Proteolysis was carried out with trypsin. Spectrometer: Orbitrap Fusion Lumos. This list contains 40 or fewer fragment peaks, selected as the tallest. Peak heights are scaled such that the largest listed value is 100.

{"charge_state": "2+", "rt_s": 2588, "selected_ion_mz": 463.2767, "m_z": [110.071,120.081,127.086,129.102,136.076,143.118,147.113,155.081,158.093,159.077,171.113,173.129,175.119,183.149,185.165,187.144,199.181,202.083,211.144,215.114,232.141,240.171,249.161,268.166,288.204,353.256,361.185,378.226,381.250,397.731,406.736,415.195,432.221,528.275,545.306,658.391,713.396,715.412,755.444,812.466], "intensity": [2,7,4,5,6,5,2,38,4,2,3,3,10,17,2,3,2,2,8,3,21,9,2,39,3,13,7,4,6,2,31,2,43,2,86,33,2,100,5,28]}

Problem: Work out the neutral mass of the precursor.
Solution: (m/z − 1.00728) × 2 = 924.539 Da.

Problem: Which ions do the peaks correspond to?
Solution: y1+ +R 175.119 | y2+ +G 232.141 | y3+ +E 361.185 | y4+ +A 432.221 | y5+ +I 545.306 | y6+ +I 658.391 | y7+ +G 715.412 | y8+ +P 812.466 | y8++ 406.736 | b2+ +LP 211.144 | b3+ +G 268.166 | b4+ +I 381.250 | y1-NH3+ 158.093 | y2-NH3+ 215.114 | y4-NH3+ 415.195 | y5-NH3+ 528.275 | y8-H2O++ 397.731 | a2+ 183.149 | a3+ 240.171 | a4+ 353.256 | internal PG-CO 127.086 | internal GI-CO 143.118 | internal PG 155.081 | internal GI 171.113

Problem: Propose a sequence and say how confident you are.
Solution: LPGIIAEGR
Posterior probability: 99%
Close rivals: -

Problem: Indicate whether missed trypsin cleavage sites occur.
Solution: Zero.

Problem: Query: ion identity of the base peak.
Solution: The peak at m/z 715.412 is y7+: the last 7 residues (GIIAEGR), charge 1+.

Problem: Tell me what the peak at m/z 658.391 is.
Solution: m/z: 658.391 | Ion: y6+ | Description: the last 6 residues (IIAEGR), charge 1+